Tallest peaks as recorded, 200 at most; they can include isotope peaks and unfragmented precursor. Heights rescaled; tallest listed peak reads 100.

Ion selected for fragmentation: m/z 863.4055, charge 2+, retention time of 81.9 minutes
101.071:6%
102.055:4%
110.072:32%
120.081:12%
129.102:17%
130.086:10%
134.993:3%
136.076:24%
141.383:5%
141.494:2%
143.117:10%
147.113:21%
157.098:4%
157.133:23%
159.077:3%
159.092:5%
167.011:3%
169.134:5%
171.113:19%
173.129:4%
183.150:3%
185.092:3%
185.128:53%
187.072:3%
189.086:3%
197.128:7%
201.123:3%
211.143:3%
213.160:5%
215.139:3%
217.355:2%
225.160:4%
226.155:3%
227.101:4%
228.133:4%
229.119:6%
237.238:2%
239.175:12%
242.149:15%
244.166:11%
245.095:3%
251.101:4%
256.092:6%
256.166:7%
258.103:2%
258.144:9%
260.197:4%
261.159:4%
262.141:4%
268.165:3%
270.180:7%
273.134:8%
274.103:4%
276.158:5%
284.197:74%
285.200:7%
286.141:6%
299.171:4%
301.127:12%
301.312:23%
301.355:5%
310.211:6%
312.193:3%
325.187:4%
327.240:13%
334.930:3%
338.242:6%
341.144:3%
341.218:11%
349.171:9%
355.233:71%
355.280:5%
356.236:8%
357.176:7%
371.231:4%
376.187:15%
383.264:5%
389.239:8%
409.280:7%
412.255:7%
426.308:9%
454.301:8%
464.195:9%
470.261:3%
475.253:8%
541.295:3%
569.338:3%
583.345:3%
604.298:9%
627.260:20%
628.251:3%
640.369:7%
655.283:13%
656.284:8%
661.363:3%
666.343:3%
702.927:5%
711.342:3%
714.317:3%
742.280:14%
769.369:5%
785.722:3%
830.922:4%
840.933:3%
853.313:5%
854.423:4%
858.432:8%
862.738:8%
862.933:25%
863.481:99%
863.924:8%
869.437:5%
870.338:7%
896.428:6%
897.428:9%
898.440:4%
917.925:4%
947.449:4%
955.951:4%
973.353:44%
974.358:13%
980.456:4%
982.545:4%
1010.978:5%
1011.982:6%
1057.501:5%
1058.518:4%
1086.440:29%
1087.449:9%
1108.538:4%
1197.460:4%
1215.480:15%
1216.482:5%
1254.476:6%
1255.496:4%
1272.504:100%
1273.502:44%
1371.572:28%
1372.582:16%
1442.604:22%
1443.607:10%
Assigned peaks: y1 +K = 147.113; y2 +D = 262.141; y3 +S = 349.171; y4 +D = 464.195; y5 +Y = 627.260; y6 +D = 742.280; y7 +Q = 870.338; y8 +C = 973.353; y9 +I = 1086.440; y10 +E = 1215.480; y11 +G = 1272.504; y12 +V = 1371.572; y13 +A = 1442.604; b2 +AL = 185.128; b3 +V = 284.197; b4 +A = 355.233; b5 +V = 454.301; b7 +GE = 640.369; y1-H2O = 129.102; y1-NH3 = 130.086; y7-NH3 = 853.313; y10-H2O = 1197.460; a2 = 157.133; a4 = 327.240; a5 = 426.308; VA-CO internal = 143.117; VG internal = 157.098; GE-CO internal = 159.077; VA internal = 171.113; GE internal = 187.072; LV internal = 213.160; AVG internal = 228.133; VAV internal = 270.180; VGE internal = 286.141; AVGE internal = 357.176; LVAV internal = 383.264; imm(Q) = 101.071; imm(E) = 102.055; imm(Y) = 136.076; b3 iso1 = 285.200; b4 iso1 = 356.236; y8 iso1 = 974.358; y9 iso1 = 1087.449; y10 iso1 = 1216.482; y11 iso1 = 1273.502; y12 iso1 = 1372.582; y13 iso1 = 1443.607
Hits:
* ALVAVGEICQDYDSDK, 0.99
Chemical formula: C73H116N18O28S
Monoisotopic mass: 1724.7927 Da
Error: +2.2 ppm
Cleavages seen: 14 of 15
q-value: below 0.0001
Observed mass: 1724.796 Da
Residues whose order the peaks leave open: A1-L2

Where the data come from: Sample origin: Mus musculus. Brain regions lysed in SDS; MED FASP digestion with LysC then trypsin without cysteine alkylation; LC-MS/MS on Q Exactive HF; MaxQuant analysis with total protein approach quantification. Sample details: strain: C57BL/10J; extract: SDS lysate, MED FASP LysC and trypsin digest. The proteins had been digested by trypsin. Spectra were acquired by HCD fragmentation; the instrument was Q Exactive HF.